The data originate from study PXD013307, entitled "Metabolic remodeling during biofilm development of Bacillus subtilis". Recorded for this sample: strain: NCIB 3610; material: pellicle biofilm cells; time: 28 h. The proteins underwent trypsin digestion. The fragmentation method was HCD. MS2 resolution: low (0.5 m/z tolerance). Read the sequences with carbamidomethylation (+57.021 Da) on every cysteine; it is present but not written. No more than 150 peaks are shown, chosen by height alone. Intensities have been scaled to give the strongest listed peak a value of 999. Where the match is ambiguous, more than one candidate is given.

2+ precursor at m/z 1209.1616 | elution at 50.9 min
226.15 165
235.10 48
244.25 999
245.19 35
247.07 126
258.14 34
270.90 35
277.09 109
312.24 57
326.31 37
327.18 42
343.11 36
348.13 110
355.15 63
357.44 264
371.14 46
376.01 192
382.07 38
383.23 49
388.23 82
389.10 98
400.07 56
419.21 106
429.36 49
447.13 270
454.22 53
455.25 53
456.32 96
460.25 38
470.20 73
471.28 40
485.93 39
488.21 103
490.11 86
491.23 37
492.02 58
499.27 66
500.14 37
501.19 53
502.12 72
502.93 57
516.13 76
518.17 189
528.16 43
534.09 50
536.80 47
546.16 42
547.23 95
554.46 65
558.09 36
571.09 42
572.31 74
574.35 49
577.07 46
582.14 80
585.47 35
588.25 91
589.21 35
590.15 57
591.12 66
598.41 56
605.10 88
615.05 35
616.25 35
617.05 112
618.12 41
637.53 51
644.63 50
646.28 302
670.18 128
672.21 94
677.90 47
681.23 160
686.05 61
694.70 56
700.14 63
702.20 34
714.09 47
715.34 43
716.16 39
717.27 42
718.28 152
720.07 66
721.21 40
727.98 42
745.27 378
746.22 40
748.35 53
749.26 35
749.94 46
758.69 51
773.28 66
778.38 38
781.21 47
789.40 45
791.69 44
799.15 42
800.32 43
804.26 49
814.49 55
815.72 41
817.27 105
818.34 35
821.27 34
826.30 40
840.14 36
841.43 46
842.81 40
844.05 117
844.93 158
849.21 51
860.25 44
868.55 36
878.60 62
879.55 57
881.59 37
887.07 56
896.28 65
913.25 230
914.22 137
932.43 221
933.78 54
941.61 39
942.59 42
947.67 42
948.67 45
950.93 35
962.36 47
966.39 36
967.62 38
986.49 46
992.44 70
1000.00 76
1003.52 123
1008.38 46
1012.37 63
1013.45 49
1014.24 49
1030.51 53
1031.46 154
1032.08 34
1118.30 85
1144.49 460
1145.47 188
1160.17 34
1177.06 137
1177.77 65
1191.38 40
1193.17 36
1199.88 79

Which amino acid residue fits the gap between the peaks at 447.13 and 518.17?
The match is alanine (A): gap 71.04, residue mass 71.04.

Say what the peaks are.
244.25 → y2
745.27 → b7
646.28 → b6
447.13 → b4
357.44 → y3
913.25 → b9-18
376.01 → b3
518.17 → b5
226.15 → y2-18
914.22 → b9-18 M+1
670.18 → y6
247.07 → b2
348.13 → a3
419.21 → a4
456.32 → y4
490.11 → a5
1030.51 → b10
717.27 → a7
746.22 → b7 M+1
826.30 → b8-18

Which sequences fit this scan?
VM[+15.9949]EAAQVVSVPHEQLIVDVIPK
Confidence: 99%

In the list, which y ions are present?
y2, y3, y4 and y6.

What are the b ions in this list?
b2, b3, b4, b5, b6, b7 and b10.